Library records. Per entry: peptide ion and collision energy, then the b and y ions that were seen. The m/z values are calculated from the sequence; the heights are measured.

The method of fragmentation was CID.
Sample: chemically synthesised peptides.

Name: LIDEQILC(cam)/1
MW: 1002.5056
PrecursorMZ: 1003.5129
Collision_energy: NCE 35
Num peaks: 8
342.202 3 b3
471.245 4 b4
533.275 3 y4
599.304 41 b5
662.318 2 y5
712.388 100 b6
777.345 3 y6
825.472 66 b7

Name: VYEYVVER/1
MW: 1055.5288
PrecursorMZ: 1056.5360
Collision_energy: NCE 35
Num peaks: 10
392.182 12 b3
403.230 7 y3
502.298 5 y4
555.245 28 b4
654.313 21 b5
665.362 100 y5
753.382 8 b6
794.404 10 y6
882.424 3 b7
957.468 3 y7

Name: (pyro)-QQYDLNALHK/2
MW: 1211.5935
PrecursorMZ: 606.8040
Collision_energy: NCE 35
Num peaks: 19
240.098 38 b2
284.172 20 y2
348.214 5 y6(2+)
397.256 19 y3
403.161 25 b3
405.727 7 y7(2+)
468.293 47 y4
487.259 48 y8(2+)
518.188 100 b4
551.288 1 y9(2+)
582.336 95 y5
631.272 18 b5
695.420 98 y6
745.315 5 b6
810.447 63 y7
816.352 70 b7
929.436 5 b8
973.510 19 y8
1066.495 39 b9